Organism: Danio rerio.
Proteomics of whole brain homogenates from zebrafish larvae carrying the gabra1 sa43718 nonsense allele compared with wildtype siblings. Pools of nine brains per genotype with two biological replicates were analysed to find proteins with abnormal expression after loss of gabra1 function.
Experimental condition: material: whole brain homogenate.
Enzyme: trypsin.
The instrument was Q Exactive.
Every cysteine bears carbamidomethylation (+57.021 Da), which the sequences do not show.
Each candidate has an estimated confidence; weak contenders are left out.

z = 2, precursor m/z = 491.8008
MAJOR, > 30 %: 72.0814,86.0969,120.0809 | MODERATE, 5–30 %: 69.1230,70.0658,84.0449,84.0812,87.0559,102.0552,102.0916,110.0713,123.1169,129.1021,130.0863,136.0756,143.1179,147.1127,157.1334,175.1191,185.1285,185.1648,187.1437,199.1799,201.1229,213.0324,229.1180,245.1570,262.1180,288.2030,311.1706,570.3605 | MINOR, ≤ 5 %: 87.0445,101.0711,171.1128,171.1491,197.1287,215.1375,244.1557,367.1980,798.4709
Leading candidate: ALLDPNVLK, strong, 90%
PTMs: none; Molecular formula: C45H79N11O13; Precursor mass error: +1.2 ppm; Share of listed intensity explained: 55%; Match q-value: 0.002; Measured neutral mass: 981.587 Da; Residues whose order the peaks leave open: A1-L2, L3-D4, P5-L8
Peak identities:
70.0658  imm(P)
72.0814  imm(V)
84.0812  imm(K-NH3)
86.0969  imm(L/I)
87.0559  imm(N)
129.1021  y(1)-H2O
130.0863  y(1)-NH3
147.1127  y(1)
157.1334  a(2)
185.1285  b(2)
201.1229  LD-CO internal
229.1180  LD internal
311.1706  PNV internal
570.3605  y(5)
798.4709  y(7)